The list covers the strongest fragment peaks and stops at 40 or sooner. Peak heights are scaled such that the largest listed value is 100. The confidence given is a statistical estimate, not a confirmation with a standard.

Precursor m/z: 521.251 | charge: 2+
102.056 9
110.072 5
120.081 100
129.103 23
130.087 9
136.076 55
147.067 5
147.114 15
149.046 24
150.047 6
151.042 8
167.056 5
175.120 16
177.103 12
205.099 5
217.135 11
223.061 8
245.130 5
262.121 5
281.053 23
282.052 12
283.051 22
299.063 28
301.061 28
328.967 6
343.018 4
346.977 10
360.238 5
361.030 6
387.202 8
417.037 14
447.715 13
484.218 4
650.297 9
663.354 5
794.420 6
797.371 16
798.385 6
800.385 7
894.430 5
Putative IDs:
- FPFEGETSK | 99%
Molecular formula: C48H68N10O16; Theoretical neutral mass: 1040.4815 Da; Bonds covered: 4 of 8; From protein: Ubiquitin carboxyl-terminal hydrolase 16 (UBP16, Q02863); Residues: 203-211; Protein's organism: Saccharomyces cerevisiae; Residues the ladder does not order: E4-S8
What each peak is: {"y1": 147.11, "y6": 650.30, "y7": 797.37, "y8": 894.43, "y8^2": 447.72, "b2": 245.13, "y1-H2O": 129.10, "y1-NH3": 130.09, "a2": 217.14, "imm. E": 102.06, "imm. F": 120.08}

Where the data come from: The sample was sourced from Saccharomyces cerevisiae. The sample: material: mitochondria; genotype: fmp40 deletion; method: Orbitrap Exploris 480, DDA positive mode. Digest: trypsin. Fragmentation = HCD.